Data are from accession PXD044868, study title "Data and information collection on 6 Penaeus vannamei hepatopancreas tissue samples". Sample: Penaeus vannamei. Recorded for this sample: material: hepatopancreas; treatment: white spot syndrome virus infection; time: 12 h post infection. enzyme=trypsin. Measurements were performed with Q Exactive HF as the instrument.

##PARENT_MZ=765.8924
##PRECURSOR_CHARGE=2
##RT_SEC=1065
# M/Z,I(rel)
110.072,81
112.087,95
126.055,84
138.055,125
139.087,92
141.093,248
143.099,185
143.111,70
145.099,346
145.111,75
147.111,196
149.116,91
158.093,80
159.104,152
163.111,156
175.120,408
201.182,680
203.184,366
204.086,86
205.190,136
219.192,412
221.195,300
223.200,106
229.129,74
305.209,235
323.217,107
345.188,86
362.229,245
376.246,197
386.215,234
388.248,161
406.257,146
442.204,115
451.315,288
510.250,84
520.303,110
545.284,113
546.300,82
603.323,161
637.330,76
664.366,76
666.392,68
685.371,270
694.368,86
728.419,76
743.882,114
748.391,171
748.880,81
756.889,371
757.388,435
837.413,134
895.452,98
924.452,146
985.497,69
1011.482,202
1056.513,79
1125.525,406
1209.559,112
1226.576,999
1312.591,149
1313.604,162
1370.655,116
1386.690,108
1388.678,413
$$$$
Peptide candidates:
1. [iTRAQ8plex]-TNSSAYGAQTAR | 0.99
Elemental formula: C56[13C]7H103N20[15N]O23
Mass error: -2.5 ppm
Matched intensity: 27%
Bond coverage: 8 of 11
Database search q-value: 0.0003
Taxon: Penaeus vannamei
Observed mass: 1529.770 Da
Residues whose order the peaks leave open: A5-Y6, Q9-A11
Peak labels:
- 175.12: y1
- 546.30: y5
- 603.32: y6
- 837.41: y8
- 924.45: y9
- 1011.48: y10
- 1125.53: y11
- 406.26: b1
- 520.30: b2
- 694.37: b4
- 985.50: b7
- 1056.51: b8
- 158.09: y1-NH3
- 229.13: y2-NH3
- 748.39: b5-NH3
- 756.89: p-H2O++
- 757.39: p-NH3++
- 112.09: R-NH3 immonium